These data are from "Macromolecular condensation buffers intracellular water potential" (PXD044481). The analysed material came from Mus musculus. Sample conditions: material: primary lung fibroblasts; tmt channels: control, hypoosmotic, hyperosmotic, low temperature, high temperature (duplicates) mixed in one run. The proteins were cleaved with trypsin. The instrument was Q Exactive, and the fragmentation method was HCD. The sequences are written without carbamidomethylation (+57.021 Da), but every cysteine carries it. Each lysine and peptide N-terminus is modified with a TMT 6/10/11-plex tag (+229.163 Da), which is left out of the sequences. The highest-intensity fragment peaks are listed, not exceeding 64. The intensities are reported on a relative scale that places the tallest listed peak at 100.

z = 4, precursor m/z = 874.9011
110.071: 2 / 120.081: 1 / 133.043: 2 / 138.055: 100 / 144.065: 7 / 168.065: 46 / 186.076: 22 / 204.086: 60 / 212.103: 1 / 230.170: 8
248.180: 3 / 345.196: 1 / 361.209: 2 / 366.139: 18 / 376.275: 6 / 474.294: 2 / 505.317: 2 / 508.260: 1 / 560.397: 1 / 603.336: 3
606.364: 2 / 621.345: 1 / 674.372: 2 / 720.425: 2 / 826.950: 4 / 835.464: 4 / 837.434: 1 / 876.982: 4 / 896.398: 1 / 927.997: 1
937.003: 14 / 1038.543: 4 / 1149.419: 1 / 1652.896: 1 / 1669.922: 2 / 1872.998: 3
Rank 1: MLEAYN(HexNAc5Hex5)LTEK picked at isotope +1
Match confidence: 90%
Elemental formula: C139[13C]8H241N19[15N]2O72S
Monoisotopic mass: 3494.5772 Da
Backbone bonds with an ion: 8 of 9
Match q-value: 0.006
From protein: Collagen alpha-1(XII) chain (Col12a1, Q60847)
Position in protein: 2525-2534
Order taken from the database: N6-L7
Labelled peaks: 376.275 [y1+] | 505.317 [y2+] | 606.364 [y3+] | 361.209 [b1+] | 474.294 [b2+] | 603.336 [b3+] | 674.372 [b4+] | 837.434 [b5+] | 138.055 [ox HexNAc fragment] | 144.065 [ox HexNAc fragment] | 168.065 [ox HexNAc-2H2O] | 186.076 [ox HexNAc-H2O] | 204.086 [ox HexNAc] | 366.139 [ox HexHexNAc] | 835.464 [Y0++] | 937.003 [Y1++] | 1038.543 [Y2++] | 1669.922 [Y0+] | 1872.998 [Y1+] | 230.170 [intact tag]